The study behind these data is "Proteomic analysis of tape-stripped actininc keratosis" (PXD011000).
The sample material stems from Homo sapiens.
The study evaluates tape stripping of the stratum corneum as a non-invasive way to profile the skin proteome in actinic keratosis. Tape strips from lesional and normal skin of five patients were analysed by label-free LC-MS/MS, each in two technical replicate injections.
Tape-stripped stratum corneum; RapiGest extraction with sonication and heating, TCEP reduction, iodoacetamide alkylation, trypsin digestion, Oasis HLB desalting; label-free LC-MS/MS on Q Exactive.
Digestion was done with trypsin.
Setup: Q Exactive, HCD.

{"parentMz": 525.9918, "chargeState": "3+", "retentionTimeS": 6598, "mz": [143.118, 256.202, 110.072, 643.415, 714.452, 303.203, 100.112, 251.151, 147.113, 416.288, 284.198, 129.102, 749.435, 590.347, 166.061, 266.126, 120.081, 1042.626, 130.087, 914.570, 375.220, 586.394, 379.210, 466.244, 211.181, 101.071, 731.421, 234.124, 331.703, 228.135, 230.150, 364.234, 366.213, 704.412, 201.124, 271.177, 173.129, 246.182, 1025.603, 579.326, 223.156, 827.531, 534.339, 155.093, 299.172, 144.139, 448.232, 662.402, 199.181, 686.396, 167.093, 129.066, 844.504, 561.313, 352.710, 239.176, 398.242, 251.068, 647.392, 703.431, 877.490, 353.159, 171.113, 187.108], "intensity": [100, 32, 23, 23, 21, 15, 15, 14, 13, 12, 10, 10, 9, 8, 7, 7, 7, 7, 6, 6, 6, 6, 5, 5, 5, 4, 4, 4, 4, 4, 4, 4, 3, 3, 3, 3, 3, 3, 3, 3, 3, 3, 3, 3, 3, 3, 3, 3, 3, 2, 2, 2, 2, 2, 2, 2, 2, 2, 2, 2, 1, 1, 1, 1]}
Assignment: (+57.02)-LLIHQSLAGGIIGVK
P(correct): 85%
Close rivals: another sequence or form [15%]
Matched intensity: 83%
Backbone bonds with an ion: 13 of 14
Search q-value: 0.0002
Order not shown by the fragments: G10-I11
Fragment ions: y1 147.113 | y2 246.182 | y3 303.203 | y4 416.288 | y6 586.394 | y7 643.415 | y8 714.452 | y9 827.531 | y10 914.570 | y11 1042.626 | y12²⁺ 590.347 | y14²⁺ 703.431 | b1 171.113 | b2 284.198 | b4 534.339 | b5 662.402 | b5²⁺ 331.703 | b6 749.435 | b6²⁺ 375.220 | y1-H2O 129.102 | y1-NH3 130.087 | y11-NH3 1025.603 | b6-H2O 731.421 | b6-H2O²⁺ 366.213 | b7-H2O 844.504 | a1 143.118 | a2 256.202 | int. AG 129.066 | int. SL-CO 173.129 | int. SL 201.124 | int. IH-CO 223.156 | int. GGI 228.135 | int. IH 251.151 | int. HQ 266.126 | int. LAGG 299.172 | int. HQS 353.159 | int. LIH 364.234 | int. IHQ 379.210 | int. IHQS 466.244 | Imm-Q 101.071 | Imm-H 110.072